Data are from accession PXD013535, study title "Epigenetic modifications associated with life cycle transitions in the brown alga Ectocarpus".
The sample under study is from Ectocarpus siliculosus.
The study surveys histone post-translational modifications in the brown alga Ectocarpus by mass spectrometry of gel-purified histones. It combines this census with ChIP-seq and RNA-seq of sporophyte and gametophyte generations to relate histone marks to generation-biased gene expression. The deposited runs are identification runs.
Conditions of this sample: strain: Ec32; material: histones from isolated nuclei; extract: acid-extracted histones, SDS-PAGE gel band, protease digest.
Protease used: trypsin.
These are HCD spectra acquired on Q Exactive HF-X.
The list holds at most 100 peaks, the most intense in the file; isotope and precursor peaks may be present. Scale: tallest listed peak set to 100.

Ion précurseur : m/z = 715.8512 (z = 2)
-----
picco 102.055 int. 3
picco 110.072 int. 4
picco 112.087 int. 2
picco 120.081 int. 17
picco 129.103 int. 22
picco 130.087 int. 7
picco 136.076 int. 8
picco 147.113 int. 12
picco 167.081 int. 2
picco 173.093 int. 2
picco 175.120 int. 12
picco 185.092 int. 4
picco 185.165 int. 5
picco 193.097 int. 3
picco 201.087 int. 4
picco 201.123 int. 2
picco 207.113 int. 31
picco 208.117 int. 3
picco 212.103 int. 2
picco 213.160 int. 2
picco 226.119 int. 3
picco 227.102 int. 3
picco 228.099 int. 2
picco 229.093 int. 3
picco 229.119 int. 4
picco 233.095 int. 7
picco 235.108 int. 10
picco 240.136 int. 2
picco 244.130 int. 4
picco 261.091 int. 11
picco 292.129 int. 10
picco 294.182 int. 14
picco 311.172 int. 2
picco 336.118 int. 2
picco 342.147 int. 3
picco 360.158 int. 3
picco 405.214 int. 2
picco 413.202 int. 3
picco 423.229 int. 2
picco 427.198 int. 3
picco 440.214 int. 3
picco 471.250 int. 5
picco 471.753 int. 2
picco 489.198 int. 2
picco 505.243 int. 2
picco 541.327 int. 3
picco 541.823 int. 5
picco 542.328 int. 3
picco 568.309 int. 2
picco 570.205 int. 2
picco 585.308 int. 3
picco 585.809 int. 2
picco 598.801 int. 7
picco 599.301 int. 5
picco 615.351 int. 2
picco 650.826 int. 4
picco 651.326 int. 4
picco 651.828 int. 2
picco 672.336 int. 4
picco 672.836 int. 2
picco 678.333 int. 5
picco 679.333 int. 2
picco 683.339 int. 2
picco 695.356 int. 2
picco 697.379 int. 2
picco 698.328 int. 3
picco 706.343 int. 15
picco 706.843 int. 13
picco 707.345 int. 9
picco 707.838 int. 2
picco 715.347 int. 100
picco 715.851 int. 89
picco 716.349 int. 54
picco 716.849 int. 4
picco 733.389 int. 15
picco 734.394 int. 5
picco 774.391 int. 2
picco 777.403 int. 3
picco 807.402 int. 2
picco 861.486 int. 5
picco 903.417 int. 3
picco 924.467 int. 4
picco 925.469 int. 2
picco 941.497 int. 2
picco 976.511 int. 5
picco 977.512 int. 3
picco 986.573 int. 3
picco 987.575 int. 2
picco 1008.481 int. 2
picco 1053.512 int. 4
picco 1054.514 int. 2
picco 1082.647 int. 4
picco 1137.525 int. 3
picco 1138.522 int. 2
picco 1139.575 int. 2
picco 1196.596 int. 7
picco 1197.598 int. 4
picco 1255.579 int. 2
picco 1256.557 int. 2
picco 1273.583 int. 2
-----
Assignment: SFGYDKPNVEFK
How sure: 99%
Calculated mass: 1429.6878 Da | Mass error: +0.0 ppm | Share of listed intensity explained: 54% | Species: Ectocarpus siliculosus | Precursor neutral mass: 1429.688 Da | Order not shown by the fragments: P7-V9
Fragment ions:
102.055 immonium E
120.081 immonium F
129.103 y1-18
130.087 y1-17
136.076 immonium Y
147.113 y1
201.123 int. VE-28
207.113 a2
208.117 a2+i
212.103 int. PN
229.119 int. VE
235.108 b2
244.130 int. DK
292.129 b3
294.182 y2
311.172 int. PNV
336.118 int. GYD
405.214 y3-18
423.229 y3
440.214 int. PNVE
598.801 y10^2
599.301 y10^2+i
672.336 y11^2
672.836 y11^2+i
715.851 parent^2
716.349 parent^2+i
716.849 parent^2+2i
733.389 y6
734.394 y6+i
861.486 y7
976.511 y8
977.512 y8+i
1008.481 b9
1137.525 b10
1138.522 b10+i
1139.575 y9
1196.596 y10
1197.598 y10+i